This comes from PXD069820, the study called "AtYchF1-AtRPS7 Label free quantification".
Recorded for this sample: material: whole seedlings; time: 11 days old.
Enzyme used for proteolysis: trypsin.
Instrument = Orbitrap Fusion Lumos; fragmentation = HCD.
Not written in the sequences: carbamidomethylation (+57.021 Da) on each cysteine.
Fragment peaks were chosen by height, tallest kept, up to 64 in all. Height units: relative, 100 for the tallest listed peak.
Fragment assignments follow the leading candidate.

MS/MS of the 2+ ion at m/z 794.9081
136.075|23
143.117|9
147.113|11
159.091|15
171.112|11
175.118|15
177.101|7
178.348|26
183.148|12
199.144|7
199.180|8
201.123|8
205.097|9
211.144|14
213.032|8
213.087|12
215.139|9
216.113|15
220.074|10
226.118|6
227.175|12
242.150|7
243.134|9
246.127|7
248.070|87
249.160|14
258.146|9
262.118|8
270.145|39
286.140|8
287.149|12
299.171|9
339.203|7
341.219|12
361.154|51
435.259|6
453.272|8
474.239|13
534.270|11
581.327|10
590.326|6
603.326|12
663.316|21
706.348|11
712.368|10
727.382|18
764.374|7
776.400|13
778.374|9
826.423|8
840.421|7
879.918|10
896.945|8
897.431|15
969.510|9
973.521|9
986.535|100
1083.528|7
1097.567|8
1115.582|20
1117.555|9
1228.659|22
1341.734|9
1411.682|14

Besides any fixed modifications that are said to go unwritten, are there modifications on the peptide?
No modifications to list.

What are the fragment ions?
y1 (147.113) | int PL-28 (183.148) | int IL-28 (199.180) | int PL (211.144) | int LE-28 (215.139) | a2 (220.074) | int IL (227.175) | int LE (243.134) | b2 (248.070) | y2-17 (258.146) | b3 (361.154) | int ILEP (453.272) | b4 (474.239) | y4 (534.270) | int PLIEQ (581.327) | y5 (663.316) | int PLIEQM (712.368) | y6 (776.400) | y8-17 (969.510) | y8 (986.535) | y9-18 (1097.567) | y9 (1115.582) | y10 (1228.659) | y11 (1341.734)

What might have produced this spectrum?
1. SCILEPLIEQMQK [0.99]

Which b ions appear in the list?
b2, b3 and b4.

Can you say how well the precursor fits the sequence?
The calculated value is m/z 794.9073, and the resulting error is +1.0 ppm.

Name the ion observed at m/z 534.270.
Identity of m/z 534.270: y4 - the last 4 residues (QMQK), charge 1+.

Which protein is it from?
NAD(P)H-quinone oxidoreductase subunit S, chloroplastic (ndhS, Q9T0A4), residues 233 to 245 (not unique: other genes encoding it, 1).